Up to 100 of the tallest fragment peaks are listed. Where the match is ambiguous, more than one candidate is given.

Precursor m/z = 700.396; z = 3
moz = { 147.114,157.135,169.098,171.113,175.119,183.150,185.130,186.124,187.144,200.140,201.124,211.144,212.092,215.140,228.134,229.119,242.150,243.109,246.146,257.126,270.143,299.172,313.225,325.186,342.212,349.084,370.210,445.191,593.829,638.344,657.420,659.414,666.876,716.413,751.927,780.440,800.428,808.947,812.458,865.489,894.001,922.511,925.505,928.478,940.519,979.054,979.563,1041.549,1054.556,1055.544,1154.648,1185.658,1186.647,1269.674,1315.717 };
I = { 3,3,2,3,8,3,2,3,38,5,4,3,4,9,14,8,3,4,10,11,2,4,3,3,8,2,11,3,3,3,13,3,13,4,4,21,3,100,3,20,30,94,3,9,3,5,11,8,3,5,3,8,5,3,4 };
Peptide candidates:
1) AAIGGIGGAVGGYLLGDLVGGRR: 0.65
2) AAIGGLGGAVGGYLLGDLVGGRR: 0.35
Assigned peaks (best match): 157.135 [int(AI-28)]; 171.113 [int(IG)]; 175.119 [y1]; 185.130 [int(AI)]; 201.124 [int(DL-28)]; 228.134 [int(IGG)]; 229.119 [int(DL)]; 242.150 [int(AIG)]; 299.172 [int(AIGG)]; 342.212 [a5]; 370.210 [b5]; 657.420 [y6]; 666.876 [y13^2]; 716.413 [y14^2]; 751.927 [y15^2]; 780.440 [y16^2]; 800.428 [y17-17^2]; 808.947 [y17^2]; 865.489 [y18^2]; 894.001 [y19^2]; 922.511 [y20^2]; 979.054 [y21^2]; 1315.717 [y13-17]

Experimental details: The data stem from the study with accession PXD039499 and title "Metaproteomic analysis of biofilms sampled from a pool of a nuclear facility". The sample: organism: biofilm bacterial community (Sphingomonas, Caulobacter, Acidovorax); material: biofilm scraped from pool wall; setting: storage pool for radioactive materials in a nuclear facility. Digested with trypsin. The mass spectrometer used for acquisition was Q Exactive HF.